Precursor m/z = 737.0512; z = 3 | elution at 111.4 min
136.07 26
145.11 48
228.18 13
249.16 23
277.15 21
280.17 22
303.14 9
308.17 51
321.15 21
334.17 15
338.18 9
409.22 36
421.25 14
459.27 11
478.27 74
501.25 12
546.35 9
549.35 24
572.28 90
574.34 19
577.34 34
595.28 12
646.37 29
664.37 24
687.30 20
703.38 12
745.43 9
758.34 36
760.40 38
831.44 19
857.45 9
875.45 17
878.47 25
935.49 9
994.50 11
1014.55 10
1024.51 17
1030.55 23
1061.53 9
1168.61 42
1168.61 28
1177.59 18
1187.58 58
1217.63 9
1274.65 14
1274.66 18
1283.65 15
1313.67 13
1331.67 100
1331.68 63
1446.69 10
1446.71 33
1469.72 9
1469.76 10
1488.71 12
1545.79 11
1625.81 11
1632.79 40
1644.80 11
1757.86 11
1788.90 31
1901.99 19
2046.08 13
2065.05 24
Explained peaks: y2 +RY (338.18) | y3 +Y (501.25) | y4 +A (572.28) | y5 +D (687.30) | y6 +A (758.34) | y7 +K[iTRAQ4plex] (1030.55) | y8 +F (1177.59) | y9 +P (1274.66) | y10 +G (1331.68) | y11 +D (1446.71) | y12 +V (1545.79) | y13 +S (1632.79) | y15 +GV (1788.90) | y16 +L (1901.99) | b1 +[iTRAQ4plex]-Y (308.17) | b2 +L (421.25) | b3 +G (478.27) | b4 +V (577.34) | b5 +S (664.37) | b7 +VD (878.47) | b8 +G (935.49) | b16^2 (1014.55) | y2-17 (321.15) | y10-18 (1313.67) | y14-18^2 (857.45) | b5-18 (646.37) | b6-18 (745.43) | a1 (280.17) | a4 (549.35) | internal GPFK[iTRAQ4plex] (574.34) | internal PFK[iTRAQ4plex]AD (703.38) | immonium Y (136.07) | tag ion (145.11)
Hits:
  [iTRAQ4plex]-YLGVSVDGPFK[iTRAQ4plex]ADAYRY, 0.99
PTMs: an iTRAQ 4-plex tag on the N-terminus and an iTRAQ 4-plex tag on K11; Elemental formula: C98[13C]6H153N23[15N]2O28; Precursor error: -6.4 ppm; Intensity explained: 58%; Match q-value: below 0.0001; From protein: Adenosylhomocysteinase (ahcY, A0A2W1K676); Residues: 452-468; Protein's organism: Acidithiobacillus ferrooxidans; Measured neutral mass: 2208.132 Da; Residues the ladder does not order: none

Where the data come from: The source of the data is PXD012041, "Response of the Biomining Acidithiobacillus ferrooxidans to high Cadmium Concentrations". Species sampled: Acidithiobacillus ferrooxidans ATCC 53993. Recorded for this sample: strain: ATCC 53993; material: cells; itraq mix: control (114), adapted to 100 mM CdSO4 (115), 60 min shock in 75 mM CdSO4 (116). Digestion of the proteins employed trypsin. Spectra from TripleTOF 5600.